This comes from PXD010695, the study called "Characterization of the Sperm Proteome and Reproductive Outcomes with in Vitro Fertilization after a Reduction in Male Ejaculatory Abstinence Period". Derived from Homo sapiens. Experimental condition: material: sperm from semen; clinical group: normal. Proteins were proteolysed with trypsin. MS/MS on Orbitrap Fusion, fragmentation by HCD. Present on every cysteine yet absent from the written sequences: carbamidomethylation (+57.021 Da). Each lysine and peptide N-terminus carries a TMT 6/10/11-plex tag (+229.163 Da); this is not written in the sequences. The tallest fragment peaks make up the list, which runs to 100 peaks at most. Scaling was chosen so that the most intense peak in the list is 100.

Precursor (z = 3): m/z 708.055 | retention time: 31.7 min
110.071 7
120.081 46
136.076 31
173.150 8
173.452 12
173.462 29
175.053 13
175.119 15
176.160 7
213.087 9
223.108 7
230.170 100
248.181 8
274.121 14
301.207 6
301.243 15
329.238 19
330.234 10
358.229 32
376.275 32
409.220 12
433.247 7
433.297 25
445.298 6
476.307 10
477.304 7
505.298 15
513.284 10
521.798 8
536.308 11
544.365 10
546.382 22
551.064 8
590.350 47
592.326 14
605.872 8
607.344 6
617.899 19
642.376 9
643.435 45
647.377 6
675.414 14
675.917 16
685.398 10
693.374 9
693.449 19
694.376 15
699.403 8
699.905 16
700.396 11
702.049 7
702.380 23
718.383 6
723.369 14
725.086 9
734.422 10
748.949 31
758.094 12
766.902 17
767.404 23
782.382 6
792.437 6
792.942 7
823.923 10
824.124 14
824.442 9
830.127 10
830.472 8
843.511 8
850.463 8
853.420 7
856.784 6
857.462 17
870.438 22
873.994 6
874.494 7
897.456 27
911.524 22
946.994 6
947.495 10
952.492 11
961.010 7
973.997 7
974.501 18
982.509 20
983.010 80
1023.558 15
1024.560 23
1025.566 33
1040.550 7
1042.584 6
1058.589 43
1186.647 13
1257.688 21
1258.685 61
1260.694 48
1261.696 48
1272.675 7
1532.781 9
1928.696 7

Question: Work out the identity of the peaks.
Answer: 230.170 = tag ion, 590.350 = b3, 120.081 = imm(F), 1025.566 = y6-NH3, 136.076 = imm(Y), 897.456 = y12^2, 767.404 = y10^2+i, 702.380 = precursor-NH3^3, 329.238 = b1, 766.902 = y10^2, 857.462 = b10^2, 175.119 = y1, 301.243 = a1, 409.220 = y3, 823.923 = y11^2, 513.284 = y6-NH3^2, 476.307 = b2, 1532.781 = y10, 521.798 = y6^2, 850.463 = b5, 1272.675 = y8, 702.049 = precursor-H2O^3, 792.942 = b9^2, 718.383 = y9^2, 1042.584 = y6

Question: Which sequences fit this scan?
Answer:
#1 VFNPYTEFKEFSR, probability 90%
Probable second peptide in the scan: QFSMFLGK/2 at m/z 708.41, with 376.275 = y1, 433.297 = y2, 505.298 = b2, 546.382 = y3, 592.326 = b3, 693.449 = y4, 723.369 = b4, 870.438 = b5, 911.524 = y6, 1040.550 = b7, 1058.589 = y7